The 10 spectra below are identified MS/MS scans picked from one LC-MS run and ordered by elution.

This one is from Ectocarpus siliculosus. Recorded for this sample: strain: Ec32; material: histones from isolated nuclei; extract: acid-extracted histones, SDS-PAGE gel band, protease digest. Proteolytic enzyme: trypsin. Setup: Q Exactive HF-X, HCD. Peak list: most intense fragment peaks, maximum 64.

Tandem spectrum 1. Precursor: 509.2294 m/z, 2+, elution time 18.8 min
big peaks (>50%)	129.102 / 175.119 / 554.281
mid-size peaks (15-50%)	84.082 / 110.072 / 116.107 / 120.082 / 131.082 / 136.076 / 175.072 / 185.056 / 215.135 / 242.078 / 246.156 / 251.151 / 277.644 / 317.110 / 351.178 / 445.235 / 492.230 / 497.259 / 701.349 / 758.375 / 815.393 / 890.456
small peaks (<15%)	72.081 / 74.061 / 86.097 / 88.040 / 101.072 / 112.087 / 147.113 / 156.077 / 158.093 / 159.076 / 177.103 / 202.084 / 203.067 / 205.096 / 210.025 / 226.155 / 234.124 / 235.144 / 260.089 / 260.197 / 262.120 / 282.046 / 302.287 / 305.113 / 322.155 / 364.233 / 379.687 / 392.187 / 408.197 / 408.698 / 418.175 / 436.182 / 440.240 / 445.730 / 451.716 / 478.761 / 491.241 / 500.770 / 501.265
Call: DSGGFGGGHAR [99%]
Peak identities:
175.119 y1
246.156 y2
440.240 y4
497.259 y5
554.281 y6
277.644 y6²⁺
701.349 y7
351.178 y7²⁺
758.375 y8
379.687 y8²⁺
815.393 y9
408.197 y9²⁺
451.716 y10²⁺
203.067 b2
260.089 b3
317.110 b4
158.093 y1-NH3
185.056 b2-H2O
242.078 b3-H2O
88.040 a1
175.072 a2
177.103 GF-CO internal
202.084 SGG internal
205.096 GF internal
262.120 GGF internal
110.072 imm H
112.087 imm R-NH3
120.082 imm F

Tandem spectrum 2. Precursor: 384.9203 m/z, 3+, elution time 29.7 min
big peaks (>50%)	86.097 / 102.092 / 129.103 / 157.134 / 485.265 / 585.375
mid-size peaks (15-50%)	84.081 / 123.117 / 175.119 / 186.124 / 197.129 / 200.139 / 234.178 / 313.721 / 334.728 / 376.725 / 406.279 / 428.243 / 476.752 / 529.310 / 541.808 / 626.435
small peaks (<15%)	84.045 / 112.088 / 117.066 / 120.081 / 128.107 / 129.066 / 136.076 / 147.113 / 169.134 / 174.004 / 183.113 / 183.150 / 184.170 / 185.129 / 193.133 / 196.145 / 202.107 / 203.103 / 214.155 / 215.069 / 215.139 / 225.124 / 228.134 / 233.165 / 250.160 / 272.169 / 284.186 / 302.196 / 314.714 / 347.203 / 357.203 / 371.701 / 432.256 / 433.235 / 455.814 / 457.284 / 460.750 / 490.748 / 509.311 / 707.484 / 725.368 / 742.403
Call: ELVGKPLLKR [90%]
Peak identities:
175.119 y1
626.435 y5
313.721 y5²⁺
406.279 y7²⁺
455.814 y8²⁺
200.139 y3-NH3²⁺
225.124 b2-H2O
509.311 b5-H2O
215.139 a2
84.045 imm E-H2O
84.081 imm K-NH3
86.097 imm L/I
112.088 imm R-NH3

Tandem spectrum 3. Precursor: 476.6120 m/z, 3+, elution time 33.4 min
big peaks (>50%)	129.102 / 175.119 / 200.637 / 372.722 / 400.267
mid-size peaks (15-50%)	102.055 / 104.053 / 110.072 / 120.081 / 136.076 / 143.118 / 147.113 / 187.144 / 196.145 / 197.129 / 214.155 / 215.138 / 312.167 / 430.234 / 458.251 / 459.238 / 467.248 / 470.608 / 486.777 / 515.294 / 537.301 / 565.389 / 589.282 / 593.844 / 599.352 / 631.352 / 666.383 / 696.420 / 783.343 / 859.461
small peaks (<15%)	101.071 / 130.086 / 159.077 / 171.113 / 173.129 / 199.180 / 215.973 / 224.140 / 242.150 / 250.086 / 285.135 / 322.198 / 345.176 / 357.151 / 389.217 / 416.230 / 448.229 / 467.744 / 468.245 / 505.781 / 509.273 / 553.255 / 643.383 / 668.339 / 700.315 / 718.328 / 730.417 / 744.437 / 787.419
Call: QLLTLDTKDPKR [99%]
Peak identities:
175.119 y1
400.267 y3
200.637 y3²⁺
515.294 y4
643.383 y5
322.198 y5²⁺
744.437 y6
372.722 y6²⁺
859.461 y7
430.234 y7²⁺
486.777 y8²⁺
537.301 y9²⁺
593.844 y10²⁺
242.150 b2
224.140 b2-H2O
666.383 b6-H2O
505.781 b9-H2O²⁺
101.071 a1
214.155 a2
470.608 prec-H2O³⁺
187.144 LT-CO internal
197.129 LT-H2O internal
215.138 LT internal
345.176 DTK internal

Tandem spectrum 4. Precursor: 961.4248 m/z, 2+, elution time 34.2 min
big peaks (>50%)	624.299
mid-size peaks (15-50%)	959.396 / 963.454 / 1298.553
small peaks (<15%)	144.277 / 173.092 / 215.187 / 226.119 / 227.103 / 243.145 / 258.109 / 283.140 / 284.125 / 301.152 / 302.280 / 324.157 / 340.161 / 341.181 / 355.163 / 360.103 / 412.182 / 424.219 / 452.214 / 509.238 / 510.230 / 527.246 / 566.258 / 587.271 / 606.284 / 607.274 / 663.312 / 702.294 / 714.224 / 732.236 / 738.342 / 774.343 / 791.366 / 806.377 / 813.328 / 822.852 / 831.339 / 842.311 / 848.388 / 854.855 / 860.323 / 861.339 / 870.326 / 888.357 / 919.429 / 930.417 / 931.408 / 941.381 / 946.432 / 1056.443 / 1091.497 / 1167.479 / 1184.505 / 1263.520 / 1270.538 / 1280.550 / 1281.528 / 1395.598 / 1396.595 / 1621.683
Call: VKDDEDEGAPQNPPEQGP [99%]
Peak identities:
173.092 y2
301.152 y3
527.246 y5
624.299 y6
738.342 y7
963.454 y9
587.271 b5
702.294 b6
831.339 b7
888.357 b8
959.396 b9
1056.443 b10
1184.505 b11
1298.553 b12
1395.598 b13
1621.683 b15
283.140 y3-H2O
284.125 y3-NH3
412.182 y4-H2O
509.238 y5-H2O
606.284 y6-H2O
607.274 y6-NH3
848.388 y8-H2O
946.432 y9-NH3
813.328 b7-H2O
941.381 b9-H2O
1167.479 b11-NH3
1280.550 b12-H2O
1281.528 b12-NH3
226.119 PQ internal
227.103 PE internal
258.109 EQ internal
324.157 PPE internal
340.161 PQN internal
355.163 PEQ internal
360.103 DDE internal
452.214 PPEQ internal
663.312 PQNPPE internal
1396.595 b13 M+1

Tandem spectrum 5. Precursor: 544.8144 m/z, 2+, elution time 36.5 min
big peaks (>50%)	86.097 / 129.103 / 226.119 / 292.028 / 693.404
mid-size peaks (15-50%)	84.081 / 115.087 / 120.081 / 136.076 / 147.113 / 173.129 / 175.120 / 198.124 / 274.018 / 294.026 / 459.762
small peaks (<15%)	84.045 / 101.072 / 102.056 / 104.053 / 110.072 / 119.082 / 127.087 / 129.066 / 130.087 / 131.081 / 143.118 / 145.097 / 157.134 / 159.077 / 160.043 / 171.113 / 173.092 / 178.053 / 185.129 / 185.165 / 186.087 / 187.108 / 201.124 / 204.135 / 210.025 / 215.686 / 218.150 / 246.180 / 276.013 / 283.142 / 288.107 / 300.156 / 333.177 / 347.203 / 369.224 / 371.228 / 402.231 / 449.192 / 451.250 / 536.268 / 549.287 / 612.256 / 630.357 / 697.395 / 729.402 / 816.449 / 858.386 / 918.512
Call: VAPQPLNPPR [90%]
Peak identities:
175.120 y1
369.224 y3
693.404 y6
347.203 y6²⁺
918.512 y8
459.762 y8²⁺
171.113 b2
451.250 y8-NH3²⁺
143.118 a2
84.045 imm Q-NH3
86.097 imm L/I
101.072 imm Q

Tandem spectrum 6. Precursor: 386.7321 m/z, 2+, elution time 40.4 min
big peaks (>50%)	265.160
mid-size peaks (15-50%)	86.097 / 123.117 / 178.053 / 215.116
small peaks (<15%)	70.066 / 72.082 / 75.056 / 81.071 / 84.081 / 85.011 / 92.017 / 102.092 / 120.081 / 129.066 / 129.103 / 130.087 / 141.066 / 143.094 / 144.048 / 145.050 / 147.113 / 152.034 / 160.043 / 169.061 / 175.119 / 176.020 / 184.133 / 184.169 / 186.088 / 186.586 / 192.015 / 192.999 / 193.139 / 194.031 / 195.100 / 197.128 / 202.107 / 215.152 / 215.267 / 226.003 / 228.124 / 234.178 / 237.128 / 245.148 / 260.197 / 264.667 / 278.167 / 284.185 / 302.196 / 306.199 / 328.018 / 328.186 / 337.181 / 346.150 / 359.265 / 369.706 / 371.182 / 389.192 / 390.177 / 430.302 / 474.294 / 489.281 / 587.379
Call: GQLDVLK [98%]
Peak identities:
147.113 y1
260.197 y2
359.265 y3
474.294 y4
587.379 y5
186.088 b2
129.103 y1-H2O
130.087 y1-NH3
169.061 b2-NH3
72.082 imm V
84.081 imm K-NH3
86.097 imm L/I

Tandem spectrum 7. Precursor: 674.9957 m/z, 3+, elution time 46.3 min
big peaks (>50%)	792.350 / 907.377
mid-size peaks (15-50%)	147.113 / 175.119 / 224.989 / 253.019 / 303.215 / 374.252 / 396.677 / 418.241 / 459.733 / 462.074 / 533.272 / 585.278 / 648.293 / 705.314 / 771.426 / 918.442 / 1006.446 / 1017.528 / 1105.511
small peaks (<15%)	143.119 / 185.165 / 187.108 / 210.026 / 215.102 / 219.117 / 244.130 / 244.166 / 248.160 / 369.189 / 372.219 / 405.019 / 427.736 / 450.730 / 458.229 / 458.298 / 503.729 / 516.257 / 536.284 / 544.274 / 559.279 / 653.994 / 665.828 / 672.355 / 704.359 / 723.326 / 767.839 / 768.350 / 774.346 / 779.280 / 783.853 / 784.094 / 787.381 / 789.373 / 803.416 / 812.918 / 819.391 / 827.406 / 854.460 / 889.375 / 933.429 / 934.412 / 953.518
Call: VDDKTIVM(ox)VVDSGDDDRK [99%]
Peak identities:
147.113 y1
303.215 y2
418.241 y3
533.272 y4
648.293 y5
705.314 y6
792.350 y7
396.677 y7²⁺
907.377 y8
1006.446 y9
503.729 y9²⁺
1105.511 y10
215.102 b2
458.229 b4
559.279 b5
672.355 b6
771.426 b7
459.733 b8²⁺
1017.528 b9
774.346 y7-H2O
889.375 y8-H2O
854.460 b8-CH4SO
450.730 b8-H2O²⁺
187.108 a2
244.130 DK internal

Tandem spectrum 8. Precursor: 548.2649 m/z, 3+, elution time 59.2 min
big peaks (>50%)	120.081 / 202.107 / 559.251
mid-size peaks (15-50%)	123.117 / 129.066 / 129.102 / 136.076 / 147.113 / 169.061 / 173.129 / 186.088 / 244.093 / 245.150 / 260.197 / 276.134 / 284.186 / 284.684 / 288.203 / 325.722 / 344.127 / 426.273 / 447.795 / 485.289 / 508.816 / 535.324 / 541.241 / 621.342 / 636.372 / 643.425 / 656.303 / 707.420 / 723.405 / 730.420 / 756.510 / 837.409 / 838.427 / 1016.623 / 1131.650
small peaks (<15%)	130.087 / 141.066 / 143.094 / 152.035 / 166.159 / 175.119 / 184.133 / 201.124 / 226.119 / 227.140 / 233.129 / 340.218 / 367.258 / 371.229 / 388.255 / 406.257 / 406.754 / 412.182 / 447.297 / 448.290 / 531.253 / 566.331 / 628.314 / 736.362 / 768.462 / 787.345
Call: EGDKFPMDSTFQIK [99%]
Peak identities:
147.113 y1
260.197 y2
388.255 y3
535.324 y4
636.372 y5
723.405 y6
838.427 y7
129.102 y1-H2O
130.087 y1-NH3
371.229 y3-NH3
169.061 b2-H2O
412.182 b4-H2O
559.251 b5-H2O
656.303 b6-H2O
787.345 b7-H2O
344.127 PMD internal
120.081 imm F
Further peaks fit a co-eluting peptide: GQSLQDPYLNILRK (3+), giving b2 186.088, y5 643.425, y6 756.510, y8 1016.623, y9 1131.650

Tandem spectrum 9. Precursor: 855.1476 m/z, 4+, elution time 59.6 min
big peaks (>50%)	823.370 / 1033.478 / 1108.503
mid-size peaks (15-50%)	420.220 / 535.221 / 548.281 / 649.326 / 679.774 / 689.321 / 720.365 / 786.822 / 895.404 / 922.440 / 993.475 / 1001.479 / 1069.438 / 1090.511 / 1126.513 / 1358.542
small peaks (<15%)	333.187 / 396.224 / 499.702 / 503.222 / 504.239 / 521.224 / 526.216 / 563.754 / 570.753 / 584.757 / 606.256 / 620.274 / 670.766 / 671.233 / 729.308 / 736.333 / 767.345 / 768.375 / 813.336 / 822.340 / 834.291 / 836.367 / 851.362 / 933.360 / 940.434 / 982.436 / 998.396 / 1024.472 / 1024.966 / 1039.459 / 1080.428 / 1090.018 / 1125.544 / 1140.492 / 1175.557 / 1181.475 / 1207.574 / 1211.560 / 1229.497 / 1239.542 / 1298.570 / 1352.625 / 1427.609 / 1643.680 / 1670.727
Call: GRGGSTGYDM(ox)AVALPGLQSGVEGDAEM(ox)FKENNK [90%]
Peak identities:
504.239 y4
1126.513 y9
1298.570 y11
1427.609 y12
1670.727 y15
1033.478 y19²⁺
689.321 y19³⁺
1090.018 y20²⁺
1125.544 y21²⁺
736.333 b8
851.362 b9
998.396 b10
499.702 b10²⁺
1069.438 b11
535.221 b11²⁺
584.757 b12²⁺
1239.542 b13
620.274 b13²⁺
1352.625 b14
1108.503 y9-H2O
1001.479 y19-CH4SO²⁺
1024.472 y19-H2O²⁺
1024.966 y19-NH3²⁺
526.216 b11-H2O²⁺
823.370 a9
396.224 PGLQ internal
1090.511 y20²⁺ M+1

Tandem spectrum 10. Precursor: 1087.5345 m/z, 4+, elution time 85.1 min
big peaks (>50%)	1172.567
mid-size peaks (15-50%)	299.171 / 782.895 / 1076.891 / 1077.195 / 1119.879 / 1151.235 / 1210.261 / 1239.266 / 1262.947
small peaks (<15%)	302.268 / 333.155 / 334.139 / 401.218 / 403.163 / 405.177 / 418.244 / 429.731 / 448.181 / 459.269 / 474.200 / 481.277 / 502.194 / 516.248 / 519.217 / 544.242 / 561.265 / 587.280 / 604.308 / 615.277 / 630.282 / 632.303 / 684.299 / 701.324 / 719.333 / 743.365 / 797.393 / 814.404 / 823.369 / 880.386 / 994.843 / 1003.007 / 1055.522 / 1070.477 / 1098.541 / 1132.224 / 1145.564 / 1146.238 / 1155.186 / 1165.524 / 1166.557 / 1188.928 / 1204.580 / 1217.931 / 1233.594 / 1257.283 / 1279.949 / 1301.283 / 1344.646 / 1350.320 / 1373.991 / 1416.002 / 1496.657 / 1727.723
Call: INAFDASIGTESC(cam)VM(ox)SFIVQRPITEPGFYLERNEVQGR [90%]
Peak identities:
459.269 y4
429.731 y7²⁺
782.895 y13²⁺
1003.007 y17²⁺
1119.879 y28³⁺
1172.567 y30³⁺
1210.261 y31³⁺
1239.266 y32³⁺
1262.947 y33³⁺
1301.283 y34³⁺
1350.320 y35³⁺
1373.991 y36³⁺
299.171 b3
561.265 b5
632.303 b6
719.333 b7
544.242 b5-NH3
615.277 b6-NH3
701.324 b7-H2O
814.404 b8-H2O
604.308 a6
333.155 NAF internal
334.139 AFD internal
405.177 AFDA internal
448.181 NAFD internal